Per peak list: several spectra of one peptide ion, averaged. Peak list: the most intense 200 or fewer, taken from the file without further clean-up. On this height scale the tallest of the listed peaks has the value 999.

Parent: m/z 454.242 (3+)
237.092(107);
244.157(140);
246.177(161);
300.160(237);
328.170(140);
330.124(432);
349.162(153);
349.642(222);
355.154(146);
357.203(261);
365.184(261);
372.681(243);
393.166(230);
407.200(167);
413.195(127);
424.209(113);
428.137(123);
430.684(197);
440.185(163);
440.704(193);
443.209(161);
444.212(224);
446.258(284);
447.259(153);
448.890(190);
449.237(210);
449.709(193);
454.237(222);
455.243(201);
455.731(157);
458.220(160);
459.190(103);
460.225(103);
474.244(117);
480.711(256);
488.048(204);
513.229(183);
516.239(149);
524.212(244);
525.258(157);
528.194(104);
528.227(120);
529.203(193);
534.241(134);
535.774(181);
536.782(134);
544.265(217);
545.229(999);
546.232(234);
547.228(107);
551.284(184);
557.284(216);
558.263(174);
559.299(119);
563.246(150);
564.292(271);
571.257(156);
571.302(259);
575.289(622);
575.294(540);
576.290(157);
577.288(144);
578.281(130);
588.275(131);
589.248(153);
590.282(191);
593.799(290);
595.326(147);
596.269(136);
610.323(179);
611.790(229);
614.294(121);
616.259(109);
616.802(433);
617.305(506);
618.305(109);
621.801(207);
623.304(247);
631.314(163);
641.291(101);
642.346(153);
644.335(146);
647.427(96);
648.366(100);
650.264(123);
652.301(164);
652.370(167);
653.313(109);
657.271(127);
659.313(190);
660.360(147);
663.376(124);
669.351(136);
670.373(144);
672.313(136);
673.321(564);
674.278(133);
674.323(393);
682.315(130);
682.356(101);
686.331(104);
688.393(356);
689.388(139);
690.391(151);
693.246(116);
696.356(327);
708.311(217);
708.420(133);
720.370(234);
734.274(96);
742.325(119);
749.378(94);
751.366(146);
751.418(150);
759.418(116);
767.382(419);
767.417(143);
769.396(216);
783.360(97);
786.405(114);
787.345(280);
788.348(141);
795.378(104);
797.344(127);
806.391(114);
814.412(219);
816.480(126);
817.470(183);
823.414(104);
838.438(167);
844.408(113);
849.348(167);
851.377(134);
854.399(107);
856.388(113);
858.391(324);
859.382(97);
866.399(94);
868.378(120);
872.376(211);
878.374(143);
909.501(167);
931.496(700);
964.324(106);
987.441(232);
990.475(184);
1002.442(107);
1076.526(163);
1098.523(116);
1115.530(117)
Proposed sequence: KDWDKLEAEVK (very high, 99%)
Modifications: none | Elemental formula: C61H97N15O20 | Calculated mass: 1359.7034 Da | Share of listed intensity explained: 27% | Bonds covered: 8 of 10 | Order taken from the database: A8-E9, V10-K11
Interpreted peaks: 246.18 = y2 | 446.26 = y4 | 575.29 = y5 | 816.48 = y7 | 931.50 = y8 | 559.30 = y9++ | 616.80 = y10++ | 545.23 = b4 | 673.32 = b5 | 786.41 = b6 | 458.22 = b7++ | 1115.53 = b9 | 558.26 = b9++ | 357.20 = y3-H2O | 557.28 = y5-H2O | 670.37 = y6-H2O | 528.19 = b4-NH3 | 449.71 = b7-NH3++ | 454.24 = precursor+++ | 330.12 = int(EAE) | 443.21 = int(LEAE) | 447.26 = y4 iso1 | 546.23 = b4 iso1 | 547.23 = b4 iso2 | 576.29 = y5 iso1 | 617.31 = y10++ iso1 | 674.32 = b5 iso1

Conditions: Sample from Zea mays. Ions fragmented via CID.